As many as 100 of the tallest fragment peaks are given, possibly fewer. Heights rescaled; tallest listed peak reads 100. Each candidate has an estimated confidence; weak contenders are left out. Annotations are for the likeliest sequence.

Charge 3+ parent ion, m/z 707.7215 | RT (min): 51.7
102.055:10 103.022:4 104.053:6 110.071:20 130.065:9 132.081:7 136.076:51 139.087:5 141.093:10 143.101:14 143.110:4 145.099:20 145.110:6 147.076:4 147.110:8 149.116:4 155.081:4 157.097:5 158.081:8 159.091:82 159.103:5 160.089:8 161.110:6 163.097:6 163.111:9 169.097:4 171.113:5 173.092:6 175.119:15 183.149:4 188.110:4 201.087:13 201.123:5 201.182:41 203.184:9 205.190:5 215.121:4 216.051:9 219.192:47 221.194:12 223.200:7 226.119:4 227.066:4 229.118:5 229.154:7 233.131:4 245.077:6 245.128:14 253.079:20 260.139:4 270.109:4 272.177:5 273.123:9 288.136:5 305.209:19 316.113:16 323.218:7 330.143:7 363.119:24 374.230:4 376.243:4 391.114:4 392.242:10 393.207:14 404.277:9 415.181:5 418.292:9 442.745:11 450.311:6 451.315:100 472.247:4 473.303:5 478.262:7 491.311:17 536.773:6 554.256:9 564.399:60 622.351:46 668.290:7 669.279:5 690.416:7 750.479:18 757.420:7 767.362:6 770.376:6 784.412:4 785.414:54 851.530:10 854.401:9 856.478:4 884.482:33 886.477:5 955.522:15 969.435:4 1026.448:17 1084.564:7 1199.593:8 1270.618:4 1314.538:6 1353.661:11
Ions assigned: y1 = 451.315 | imm. W = 159.091 | y2 = 564.399 | b4 = 785.414 | imm. Y = 136.076 | b3 = 622.351 | b5 = 884.482 | tag ion = 305.209 | y3 = 750.479 | b2 = 491.311 | AED internal = 316.113 | b6 = 955.522 | AE internal = 201.087 | b10-H2O = 1353.661 | imm. E = 102.055 | b1 = 392.242 | y4 = 851.530 | b8 = 1199.593 | b7 = 1084.564 | a4 = 757.420 | AT internal = 173.092 | ED internal = 245.077 | imm. M = 104.053 | VAED internal = 415.181 | VA internal = 171.113 | b2-H2O = 473.303 | AT-H2O internal = 155.081 | b9 = 1270.618 | ED-H2O internal = 227.066
Match: [+304.2054]-SVMYVAEDATWLK[+304.2054] - near certain, 99%
Mods: an iTRAQ 8-plex tag on the N-terminus and an iTRAQ 8-plex tag on K13
Precursor mass error: -0.5 ppm
Bond coverage: 12 of 12
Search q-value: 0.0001
Measured neutral mass: 2120.143 Da
Order not fixed by the main ion series: none

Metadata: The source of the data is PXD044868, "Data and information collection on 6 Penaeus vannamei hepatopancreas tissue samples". Sample species: Penaeus vannamei. Conditions of this sample: material: hepatopancreas; treatment: white spot syndrome virus infection; time: 12 h post infection. Digestion of the proteins employed trypsin. Acquisition instrument: Q Exactive HF.